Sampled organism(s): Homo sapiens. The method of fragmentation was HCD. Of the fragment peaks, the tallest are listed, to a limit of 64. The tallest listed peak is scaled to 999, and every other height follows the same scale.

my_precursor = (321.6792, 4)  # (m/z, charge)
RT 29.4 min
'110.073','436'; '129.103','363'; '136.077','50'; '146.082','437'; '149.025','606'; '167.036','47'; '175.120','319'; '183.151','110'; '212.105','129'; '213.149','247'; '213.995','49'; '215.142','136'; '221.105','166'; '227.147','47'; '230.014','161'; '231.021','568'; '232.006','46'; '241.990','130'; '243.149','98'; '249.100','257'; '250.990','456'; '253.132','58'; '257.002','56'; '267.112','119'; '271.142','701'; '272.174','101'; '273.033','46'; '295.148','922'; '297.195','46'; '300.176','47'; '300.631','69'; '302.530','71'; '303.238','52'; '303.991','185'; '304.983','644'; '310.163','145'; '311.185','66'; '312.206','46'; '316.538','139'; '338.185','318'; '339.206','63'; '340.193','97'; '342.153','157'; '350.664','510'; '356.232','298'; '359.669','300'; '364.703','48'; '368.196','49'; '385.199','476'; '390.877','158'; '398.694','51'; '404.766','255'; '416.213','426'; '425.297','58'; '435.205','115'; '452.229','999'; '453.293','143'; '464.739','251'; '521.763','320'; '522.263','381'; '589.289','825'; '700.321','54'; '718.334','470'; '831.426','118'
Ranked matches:
1. IKGGPLEHNYR 99%
Chemical formula: C57H90N18O16 | Calculated mass: 1282.6782 Da | Error: +7.4 ppm | Cleavages seen: 9 of 10 | Source protein: Carbonic anhydrase 5B, mitochondrial (CA5B, Q9Y2D0) | Precursor neutral mass: 1282.688 Da | Stretches of unproven order: none
Peak identities:
110.073: imm. H
136.077: imm. Y
175.120: y1
212.105: internal GGP
227.147: b5++
243.149: internal KGG
249.100: internal EH-H2O
267.112: internal EH
295.148: y4++
310.163: y7+++
338.185: y2
339.206: b4-NH3
340.193: internal PLE
350.664: y5-H2O++
356.232: b4
359.669: y5++
390.877: y10+++
416.213: y6++
435.205: y3-NH3
452.229: y3
464.739: y7++
521.763: y9++
522.263: y9++ isotope
589.289: y4
700.321: y5-H2O
718.334: y5
831.426: y6